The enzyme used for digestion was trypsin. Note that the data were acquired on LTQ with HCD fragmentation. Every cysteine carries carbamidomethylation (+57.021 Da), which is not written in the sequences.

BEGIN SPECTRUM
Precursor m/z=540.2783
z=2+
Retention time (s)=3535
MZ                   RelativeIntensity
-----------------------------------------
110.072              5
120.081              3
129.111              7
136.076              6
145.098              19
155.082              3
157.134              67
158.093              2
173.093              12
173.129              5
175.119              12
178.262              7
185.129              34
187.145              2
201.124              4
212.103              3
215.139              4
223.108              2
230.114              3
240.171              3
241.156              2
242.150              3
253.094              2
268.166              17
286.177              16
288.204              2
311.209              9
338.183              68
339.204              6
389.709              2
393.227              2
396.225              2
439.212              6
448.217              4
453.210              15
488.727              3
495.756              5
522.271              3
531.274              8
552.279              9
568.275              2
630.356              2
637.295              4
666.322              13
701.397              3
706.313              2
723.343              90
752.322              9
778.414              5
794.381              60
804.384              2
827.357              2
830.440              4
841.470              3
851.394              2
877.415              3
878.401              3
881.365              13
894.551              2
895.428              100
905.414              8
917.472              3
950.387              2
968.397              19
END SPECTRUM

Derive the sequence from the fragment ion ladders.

At charge 2+, a precursor m/z of 540.2783 gives a neutral mass of 1078.542 Da.

Series: y; read from: C-terminus; start: water plus a proton (19.018):
y1 175.119: +156.101 = R
y2 338.183: +163.064 = Y
y3 453.210: +115.027 = D
y4 552.279: +99.069 = V
y5 666.322: +114.043 = N
y6 723.343: +57.021 = G
y7 794.381: +71.038 = A
y8 895.428: +101.047 = T
Gap from the last y ion to MH+: 184.12 = a gap consistent with A + L/I

b-ion ladder, read starting at the N-terminus, from a single proton (1.007):
b2 185.129: +184.122 = a gap consistent with A + L/I
b3 286.177: +101.048 = T

The steps fix (184.122 Da)TAGNVDYR, where a mass stands for residues that they leave open.

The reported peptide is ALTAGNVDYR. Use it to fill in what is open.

The gap of 184.122 is AL, calculated 184.121.
Its calculated mass is 1078.541 Da, and the precursor gives 1078.542.

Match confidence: 0.99
Peak labels:
895.428  y8
723.343  y6
338.183  y2
157.134  a2
794.381  y7
185.129  b2
145.098  TA-CO internal
268.166  b3-H2O
286.177  b3
453.210  y3
666.322  y5
173.093  TA internal
175.119  y1
552.279  y4
531.274  precursor-H2O²⁺
339.204  b4-H2O
136.076  Y immonium
439.212  y8-H2O²⁺
495.756  y9-H2O²⁺
448.217  y8²⁺
215.139  LT internal
212.103  TAG-H2O internal
878.401  y8-NH3
877.415  y8-H2O
230.114  TAG internal
155.082  TA-H2O internal
187.145  LT-CO internal
706.313  y6-NH3
158.093  y1-NH3
396.225  b5-H2O